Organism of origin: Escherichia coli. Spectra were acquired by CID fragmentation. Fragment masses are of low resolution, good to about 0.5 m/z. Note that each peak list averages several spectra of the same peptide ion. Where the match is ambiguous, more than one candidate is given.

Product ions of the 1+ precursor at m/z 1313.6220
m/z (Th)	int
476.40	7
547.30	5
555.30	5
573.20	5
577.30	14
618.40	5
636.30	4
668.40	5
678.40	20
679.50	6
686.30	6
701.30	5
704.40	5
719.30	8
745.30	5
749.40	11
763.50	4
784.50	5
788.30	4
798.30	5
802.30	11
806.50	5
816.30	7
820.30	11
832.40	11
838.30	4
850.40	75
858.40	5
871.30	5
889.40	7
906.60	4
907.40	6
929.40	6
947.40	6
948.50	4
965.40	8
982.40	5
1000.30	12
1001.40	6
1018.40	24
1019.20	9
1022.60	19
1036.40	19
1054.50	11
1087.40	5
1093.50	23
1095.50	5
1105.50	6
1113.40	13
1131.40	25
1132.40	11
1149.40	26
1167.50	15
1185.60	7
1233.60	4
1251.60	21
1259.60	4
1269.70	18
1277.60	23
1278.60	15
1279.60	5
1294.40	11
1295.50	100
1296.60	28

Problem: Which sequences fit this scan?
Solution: GYAGDTATTSEIK (prob. 0.99)

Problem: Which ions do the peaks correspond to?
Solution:
m/z 577.30: y5
m/z 678.40: y6
m/z 679.50: y6 M+1
m/z 719.30: b8-H2O
m/z 749.40: y7
m/z 820.30: b9-H2O
m/z 832.40: y8-H2O
m/z 850.40: y8
m/z 907.40: b10-H2O
m/z 965.40: y9
m/z 1022.60: y10
m/z 1036.40: b11-H2O
m/z 1054.50: b11
m/z 1093.50: y11
m/z 1149.40: b12-H2O
m/z 1167.50: b12
m/z 1295.50: p-H2O